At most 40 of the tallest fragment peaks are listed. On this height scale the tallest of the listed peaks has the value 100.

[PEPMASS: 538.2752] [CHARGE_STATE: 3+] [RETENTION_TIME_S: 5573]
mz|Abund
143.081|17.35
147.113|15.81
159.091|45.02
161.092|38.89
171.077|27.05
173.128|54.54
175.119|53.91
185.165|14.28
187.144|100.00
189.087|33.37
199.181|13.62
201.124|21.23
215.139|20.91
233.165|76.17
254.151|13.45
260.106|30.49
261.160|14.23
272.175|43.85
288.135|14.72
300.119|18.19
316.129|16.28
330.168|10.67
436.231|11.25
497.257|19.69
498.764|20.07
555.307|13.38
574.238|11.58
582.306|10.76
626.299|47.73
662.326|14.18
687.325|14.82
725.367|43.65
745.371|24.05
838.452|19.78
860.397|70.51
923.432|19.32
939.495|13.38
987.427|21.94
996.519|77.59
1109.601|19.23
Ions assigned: 175.119 y1, 497.257 y3, 626.299 y4, 725.367 y5, 838.452 y6, 939.495 y7, 996.519 y8, 498.764 y8(2+), 1109.601 y9, 555.307 y9(2+), 189.087 b2, 171.077 b2-H2O, 300.119 b3-H2O, 161.092 a2, 187.144 int. TL-CO, 215.139 int. TL, 288.135 int. EW-CO, 316.129 int. EW, 159.091 Imm-W
Best hit: TSEWIGTLVEQH(+57.02)R
Conf.: 0.75
Close rivals: something else, probability 0.25

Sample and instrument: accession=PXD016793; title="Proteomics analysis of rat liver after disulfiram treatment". The sample originates from Rattus norvegicus. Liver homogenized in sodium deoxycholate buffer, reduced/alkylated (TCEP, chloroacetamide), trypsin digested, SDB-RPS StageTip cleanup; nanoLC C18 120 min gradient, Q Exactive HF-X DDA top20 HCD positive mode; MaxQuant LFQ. The sample: strain: Sprague-Dawley; material: liver; treatment: disulfiram; dose: 100 mg/kg body weight; medium: standard diet; time: 12 weeks. The proteins had been digested by trypsin. Precursors were fragmented using HCD.